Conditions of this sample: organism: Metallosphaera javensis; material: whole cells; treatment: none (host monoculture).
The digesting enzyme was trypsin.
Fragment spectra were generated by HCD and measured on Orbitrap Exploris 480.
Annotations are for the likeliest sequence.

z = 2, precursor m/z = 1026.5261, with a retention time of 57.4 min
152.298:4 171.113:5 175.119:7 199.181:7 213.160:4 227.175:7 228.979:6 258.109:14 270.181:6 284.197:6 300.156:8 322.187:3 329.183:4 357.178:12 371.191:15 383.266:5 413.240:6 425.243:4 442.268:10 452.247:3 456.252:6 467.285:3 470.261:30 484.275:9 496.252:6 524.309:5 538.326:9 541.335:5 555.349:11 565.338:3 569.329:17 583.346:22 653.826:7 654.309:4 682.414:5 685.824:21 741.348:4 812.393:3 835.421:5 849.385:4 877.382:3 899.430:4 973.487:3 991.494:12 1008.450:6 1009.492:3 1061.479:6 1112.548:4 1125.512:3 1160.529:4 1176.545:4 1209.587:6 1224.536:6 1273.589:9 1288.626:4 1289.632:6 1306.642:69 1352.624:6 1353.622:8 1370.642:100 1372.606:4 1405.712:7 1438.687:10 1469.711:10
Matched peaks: 199.181 a2, 227.175 b2, 258.109 int(GEA), 270.181 int(AVV), 284.197 b3, 300.156 int(LGE), 357.178 int(GEAV), 371.191 int(LGEA), 413.240 b4, 484.275 b5, 555.349 a6, 565.338 b6-H2O, 583.346 b6, 653.826 y12-CH4SO 2+, 682.414 b7, 685.824 y12 2+, 812.393 y7, 899.430 y8, 1176.545 y10, 1209.587 y11-CH4SO, 1273.589 y11, 1306.642 y12-CH4SO, 1352.624 y12-H2O, 1353.622 y12-NH3, 1370.642 y12, 1405.712 y13-CH4SO, 1469.711 y13
First choice: ILGEAVVPPNYSGNFM[Oxidation]TVK
Estimated confidence: 0.99
Could also be: nothing close
Modifications: oxidation on M16
Formula: C93H146N22O28S
Theoretical neutral mass: 2051.0398 Da
Matched intensity: 63%
Cleavages seen: 10 of 18
Precursor neutral mass: 2051.038 Da